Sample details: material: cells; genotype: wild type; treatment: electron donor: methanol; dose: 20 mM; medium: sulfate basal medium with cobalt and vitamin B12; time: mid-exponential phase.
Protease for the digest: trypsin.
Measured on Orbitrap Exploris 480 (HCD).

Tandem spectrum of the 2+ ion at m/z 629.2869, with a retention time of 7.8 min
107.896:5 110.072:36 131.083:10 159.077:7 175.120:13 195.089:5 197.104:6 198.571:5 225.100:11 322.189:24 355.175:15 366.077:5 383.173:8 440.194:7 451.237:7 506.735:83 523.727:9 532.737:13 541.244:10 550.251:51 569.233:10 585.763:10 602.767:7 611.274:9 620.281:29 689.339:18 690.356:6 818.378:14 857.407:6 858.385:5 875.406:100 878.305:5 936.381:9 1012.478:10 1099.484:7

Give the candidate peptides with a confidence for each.
SASHGETHEFR 99%

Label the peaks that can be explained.
875.406 (y7), 506.735 (y8^2), 550.251 (y9^2), 110.072 (imm(H)), 620.281 (prec-H2O^2), 322.189 (y2), 689.339 (y5), 355.175 (a4), 818.378 (y6), 175.120 (y1), 225.100 (int SH), 541.244 (y9-H2O^2), 585.763 (y10^2), 569.233 (b6), 131.083 (a2), 1012.478 (y8), 936.381 (b9), 383.173 (b4), 1099.484 (y9), 159.077 (b2), 440.194 (b5), 451.237 (y3), 197.104 (int SH-CO), 858.385 (y7-NH3), 195.089 (int HG)

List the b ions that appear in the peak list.
b2, b4, b5, b6 and b9.

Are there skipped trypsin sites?
There are none.

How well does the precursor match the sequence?
The calculated m/z comes out at 629.2840, for an error of +4.6 ppm.

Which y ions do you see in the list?
y1, y2, y3, y5, y6, y7, y8, y9 and y10.